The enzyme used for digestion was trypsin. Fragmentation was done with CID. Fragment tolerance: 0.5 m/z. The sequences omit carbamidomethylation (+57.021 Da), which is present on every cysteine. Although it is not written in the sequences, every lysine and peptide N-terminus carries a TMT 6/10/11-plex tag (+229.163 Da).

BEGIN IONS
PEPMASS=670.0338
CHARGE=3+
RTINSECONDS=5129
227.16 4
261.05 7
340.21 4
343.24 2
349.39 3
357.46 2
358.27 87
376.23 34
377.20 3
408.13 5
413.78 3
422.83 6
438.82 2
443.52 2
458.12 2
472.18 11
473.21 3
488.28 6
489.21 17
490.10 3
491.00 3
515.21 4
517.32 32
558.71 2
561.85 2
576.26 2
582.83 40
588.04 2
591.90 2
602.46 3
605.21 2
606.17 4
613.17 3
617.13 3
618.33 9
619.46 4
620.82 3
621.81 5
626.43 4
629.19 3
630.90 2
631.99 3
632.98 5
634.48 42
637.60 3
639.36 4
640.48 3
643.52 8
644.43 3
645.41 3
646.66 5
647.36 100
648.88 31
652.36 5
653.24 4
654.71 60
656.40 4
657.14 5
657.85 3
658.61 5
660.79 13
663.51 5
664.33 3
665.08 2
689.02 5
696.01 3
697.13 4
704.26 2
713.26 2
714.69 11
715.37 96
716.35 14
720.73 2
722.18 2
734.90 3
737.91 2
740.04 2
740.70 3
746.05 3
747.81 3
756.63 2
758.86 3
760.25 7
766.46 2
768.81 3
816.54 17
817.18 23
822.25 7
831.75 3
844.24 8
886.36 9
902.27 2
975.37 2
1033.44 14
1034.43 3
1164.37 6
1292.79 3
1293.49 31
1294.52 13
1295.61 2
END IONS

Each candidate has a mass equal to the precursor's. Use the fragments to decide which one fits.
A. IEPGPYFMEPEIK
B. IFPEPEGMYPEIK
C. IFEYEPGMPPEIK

A
Matched fragment ions of the b and y series: 20 for A, 12 for B and 11 for C.

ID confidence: almost certain
What each peak is: 343.24: b1; 358.27: y4^2 or y1-H2O; 376.23: y1; 377.20: y1+i; 472.18: b2; 473.21: b2+i; 488.28: y6^2; 489.21: y2; 490.10: y2+i; 517.32: b7^2; 582.83: b8^2; 618.33: y3; 619.46: y3+i; 643.52: y8^2; 647.36: b9^2; 715.37: y4; 716.35: y4+i; 768.81: y11^2; 817.18: b12^2; 844.24: y5; 886.36: b6; 975.37: y6; 1033.44: b7; 1034.43: b7+i; 1293.49: b9; 1294.52: b9+i